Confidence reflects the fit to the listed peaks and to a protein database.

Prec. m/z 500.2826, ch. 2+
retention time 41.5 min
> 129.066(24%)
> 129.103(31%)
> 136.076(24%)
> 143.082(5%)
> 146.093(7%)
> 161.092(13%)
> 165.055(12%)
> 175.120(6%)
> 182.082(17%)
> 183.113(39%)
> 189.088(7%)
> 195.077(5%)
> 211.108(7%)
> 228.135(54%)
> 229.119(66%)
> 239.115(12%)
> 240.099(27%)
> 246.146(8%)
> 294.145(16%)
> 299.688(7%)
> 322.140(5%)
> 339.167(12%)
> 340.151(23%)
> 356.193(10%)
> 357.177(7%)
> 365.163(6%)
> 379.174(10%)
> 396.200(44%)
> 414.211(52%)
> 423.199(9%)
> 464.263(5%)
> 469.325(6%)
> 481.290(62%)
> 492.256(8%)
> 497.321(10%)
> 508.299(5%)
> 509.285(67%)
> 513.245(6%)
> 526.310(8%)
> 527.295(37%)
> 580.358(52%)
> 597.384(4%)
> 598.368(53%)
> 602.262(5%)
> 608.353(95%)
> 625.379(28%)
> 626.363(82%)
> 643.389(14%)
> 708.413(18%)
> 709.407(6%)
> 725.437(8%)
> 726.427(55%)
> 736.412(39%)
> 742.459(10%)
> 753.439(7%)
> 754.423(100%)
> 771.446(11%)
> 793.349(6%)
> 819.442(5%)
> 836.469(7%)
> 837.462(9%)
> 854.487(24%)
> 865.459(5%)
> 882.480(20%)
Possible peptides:
- EQRIVQQV, confident
Mods: none
Error: -0.2 ppm
Share of listed intensity explained: 61%
Cleavages seen: 6 of 7
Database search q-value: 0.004
Source protein: Proton-coupled zinc antiporter SLC30A5 (SLC30A5, Q8TAD4)
Protein positions: 703-710
Protein's organism: Homo sapiens
Neutral mass: 998.551 Da
Ion assignments: [(246.146, "y2"), (742.459, "y6"), (414.211, "b3"), (527.295, "b4"), (626.363, "b5"), (754.423, "b6"), (882.480, "b7"), (228.135, "y2-H2O"), (229.119, "y2-NH3"), (356.193, "y3-H2O"), (357.177, "y3-NH3"), (725.437, "y6-NH3"), (240.099, "b2-H2O"), (396.200, "b3-H2O"), (509.285, "b4-H2O"), (608.353, "b5-H2O"), (736.412, "b6-H2O"), (865.459, "b7-NH3"), (598.368, "a5"), (726.427, "a6"), (854.487, "a7"), (497.321, "int QRIV")]

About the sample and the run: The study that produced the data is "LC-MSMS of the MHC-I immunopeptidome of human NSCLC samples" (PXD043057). The sample analysed here came from Homo sapiens. The sample: material: lung tumor tissue; clinical group: non-small cell lung carcinoma; extract: MHC class I immunoprecipitation (W6/32), eluted peptides. The peptides were analyzed without enzymatic digestion. Note that the instrument was orbitrap.